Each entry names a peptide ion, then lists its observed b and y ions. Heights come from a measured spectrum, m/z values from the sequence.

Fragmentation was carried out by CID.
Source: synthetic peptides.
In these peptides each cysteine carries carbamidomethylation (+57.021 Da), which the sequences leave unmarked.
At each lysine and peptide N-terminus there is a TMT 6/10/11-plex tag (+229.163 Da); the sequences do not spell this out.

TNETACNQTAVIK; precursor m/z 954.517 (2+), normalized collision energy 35
mz 331.218 intens 12 b1
mz 376.276 intens 98 y1
mz 445.261 intens 12 b2
mz 489.360 intens 82 y2
mz 574.303 intens 58 b3
mz 588.428 intens 49 y3
mz 617.345 intens 2 y9(2+)
mz 659.465 intens 45 y4
mz 675.351 intens 51 b4
mz 746.388 intens 51 b5
mz 760.513 intens 52 y5
mz 888.572 intens 25 y6
mz 906.419 intens 37 b6
mz 1002.615 intens 30 y7
mz 1020.462 intens 31 b7
mz 1148.520 intens 40 b8
mz 1162.645 intens 47 y8
mz 1233.682 intens 42 y9
mz 1249.568 intens 26 b9
mz 1320.605 intens 54 b10
mz 1334.730 intens 49 y10
mz 1419.674 intens 100 b11
mz 1463.773 intens 12 y11
mz 1532.758 intens 82 b12
mz 1577.815 intens 14 y12

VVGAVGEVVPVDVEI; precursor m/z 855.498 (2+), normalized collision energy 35
mz 329.239 intens 1 b1
mz 428.307 intens 1 b2
mz 475.240 intens 1 y4
mz 556.366 intens 2 b4
mz 655.434 intens 5 b5
mz 671.361 intens 69 y6
mz 712.456 intens 1 b6
mz 770.429 intens 21 y7
mz 841.498 intens 3 b7
mz 869.498 intens 1 y8
mz 940.567 intens 27 b8
mz 1039.635 intens 100 b9
mz 1055.562 intens 4 y10
mz 1154.630 intens 1 y11
mz 1235.756 intens 5 b11
mz 1282.689 intens 1 y13
mz 1350.783 intens 2 b12
mz 1381.757 intens 3 y14
mz 1449.851 intens 3 b13

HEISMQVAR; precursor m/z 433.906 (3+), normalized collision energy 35
mz 173.116 intens 1 y3(2+)
mz 175.119 intens 11 y1
mz 184.118 intens 2 b1(2+)
mz 237.145 intens 3 y4(2+)
mz 246.156 intens 13 y2
mz 248.639 intens 20 b2(2+)
mz 302.665 intens 9 y5(2+)
mz 305.182 intens 54 b3(2+)
mz 345.224 intens 100 y3
mz 346.181 intens 28 y6(2+)
mz 348.698 intens 53 b4(2+)
mz 367.229 intens 21 b1
mz 402.723 intens 7 y7(2+)
mz 414.218 intens 12 b5(2+)
mz 467.245 intens 2 y8(2+)
mz 473.283 intens 59 y4
mz 478.247 intens 22 b6(2+)
mz 496.272 intens 56 b2
mz 527.781 intens 10 b7(2+)
mz 563.300 intens 10 b8(2+)
mz 604.324 intens 25 y5
mz 609.356 intens 20 b3
mz 691.356 intens 66 y6
mz 696.388 intens 13 b4
mz 804.440 intens 2 y7
mz 827.428 intens 4 b5

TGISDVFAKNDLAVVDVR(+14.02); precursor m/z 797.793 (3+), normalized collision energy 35
mz 288.203 intens 16 y2
mz 501.323 intens 1 b3
mz 689.411 intens 3 b9(2+)
mz 703.382 intens 7 b5
mz 746.432 intens 2 b10(2+)
mz 785.488 intens 3 y7
mz 803.946 intens 11 b11(2+)
mz 844.998 intens 6 y13(2+)
mz 860.488 intens 4 b12(2+)
mz 896.006 intens 7 b13(2+)
mz 946.028 intens 8 y15(2+)
mz 949.519 intens 1 b7
mz 995.075 intens 4 b15(2+)
mz 1031.081 intens 2 y17(2+)
mz 1052.588 intens 100 b16(2+)
mz 1102.122 intens 2 b17(2+)

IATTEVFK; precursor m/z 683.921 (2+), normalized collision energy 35
mz 343.254 intens 51 b1
mz 376.276 intens 40 y1
mz 414.291 intens 37 b2
mz 515.339 intens 29 b3
mz 523.344 intens 61 y2
mz 616.387 intens 14 b4
mz 622.413 intens 48 y3
mz 745.429 intens 50 b5
mz 751.455 intens 26 y4
mz 844.498 intens 43 b6
mz 852.503 intens 32 y5
mz 953.551 intens 49 y6
mz 991.566 intens 28 b7
mz 1024.588 intens 100 y7

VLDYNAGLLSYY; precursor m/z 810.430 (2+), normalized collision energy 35
mz 345.145 intens 33 y2
mz 432.177 intens 28 y3
mz 545.261 intens 28 y4
mz 557.350 intens 6 b3
mz 715.366 intens 11 y6
mz 720.413 intens 17 b4
mz 786.403 intens 11 y7
mz 834.456 intens 17 b5
mz 900.446 intens 6 y8
mz 905.493 intens 28 b6
mz 962.514 intens 33 b7
mz 1075.599 intens 89 b8
mz 1188.683 intens 100 b9
mz 1275.715 intens 56 b10

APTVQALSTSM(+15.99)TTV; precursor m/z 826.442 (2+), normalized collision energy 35
mz 301.207 intens 8 b1
mz 320.182 intens 2 y3
mz 467.217 intens 2 y4
mz 499.308 intens 4 b3
mz 554.249 intens 10 y5
mz 598.376 intens 16 b4
mz 655.297 intens 10 y6
mz 726.435 intens 16 b5
mz 742.329 intens 54 y7
mz 797.472 intens 16 b6
mz 855.413 intens 8 y8
mz 910.556 intens 100 b7
mz 926.450 intens 6 y9
mz 997.588 intens 24 b8
mz 1054.509 intens 14 y10
mz 1098.636 intens 26 b9
mz 1185.668 intens 10 b10
mz 1332.703 intens 8 b11
mz 1351.677 intens 12 y13

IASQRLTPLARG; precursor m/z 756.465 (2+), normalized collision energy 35
mz 232.140 intens 1 y2
mz 303.178 intens 3 y3
mz 343.254 intens 20 b1
mz 414.291 intens 16 b2
mz 442.277 intens 3 y8(2+)
mz 500.311 intens 6 b7(2+)
mz 501.323 intens 9 b3
mz 506.307 intens 4 y9(2+)
mz 513.314 intens 21 y5
mz 548.837 intens 4 b8(2+)
mz 549.823 intens 6 y10(2+)
mz 585.341 intens 9 y11(2+)
mz 605.379 intens 11 b9(2+)
mz 614.362 intens 13 y6
mz 629.382 intens 7 b4
mz 640.898 intens 21 b10(2+)
mz 718.949 intens 100 b11(2+)
mz 727.446 intens 51 y7
mz 785.483 intens 14 b5
mz 883.547 intens 3 y8
mz 898.567 intens 9 b6
mz 999.615 intens 16 b7
mz 1011.606 intens 3 y9
mz 1098.638 intens 4 y10
mz 1169.675 intens 4 y11
mz 1209.752 intens 7 b9
mz 1280.789 intens 9 b10

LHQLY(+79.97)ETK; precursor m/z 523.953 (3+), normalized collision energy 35
mz 240.660 intens 4 b2(2+)
mz 304.690 intens 100 b3(2+)
mz 343.254 intens 11 b1
mz 361.232 intens 54 b4(2+)
mz 376.276 intens 49 y1
mz 425.201 intens 1 y4(2+)
mz 477.323 intens 63 y2
mz 480.313 intens 75 b2
mz 481.743 intens 53 y5(2+)
mz 482.746 intens 98 b5(2+)
mz 545.773 intens 5 y6(2+)
mz 547.268 intens 52 b6(2+)
mz 597.792 intens 15 b7(2+)
mz 606.366 intens 62 y3
mz 608.372 intens 42 b3
mz 614.302 intens 3 y7(2+)
mz 721.456 intens 10 b4
mz 849.396 intens 58 y4
mz 962.480 intens 6 y5
mz 964.485 intens 2 b5

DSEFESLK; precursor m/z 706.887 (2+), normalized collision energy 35
mz 345.197 intens 71 b1
mz 376.276 intens 43 y1
mz 432.229 intens 11 b2
mz 489.360 intens 16 y2
mz 561.272 intens 48 b3
mz 576.392 intens 62 y3
mz 708.340 intens 3 b4
mz 837.383 intens 49 b5
mz 852.503 intens 48 y5
mz 924.415 intens 22 b6
mz 981.545 intens 12 y6
mz 1037.499 intens 19 b7
mz 1068.578 intens 100 y7

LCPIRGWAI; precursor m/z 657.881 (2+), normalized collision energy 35
mz 203.139 intens 1 y2
mz 301.674 intens 2 y5(2+)
mz 343.254 intens 27 b1
mz 358.216 intens 1 y6(2+)
mz 435.265 intens 29 b5(2+)
mz 446.240 intens 1 y4
mz 463.776 intens 9 b6(2+)
mz 486.758 intens 2 y8(2+)
mz 503.285 intens 29 b2
mz 556.815 intens 31 b7(2+)
mz 592.334 intens 89 b8(2+)
mz 602.341 intens 100 y5
mz 713.422 intens 20 b4
mz 715.425 intens 2 y6
mz 812.478 intens 37 y7
mz 869.523 intens 3 b5
mz 926.544 intens 1 b6
mz 972.508 intens 50 y8
mz 1112.624 intens 3 b7
mz 1183.661 intens 2 b8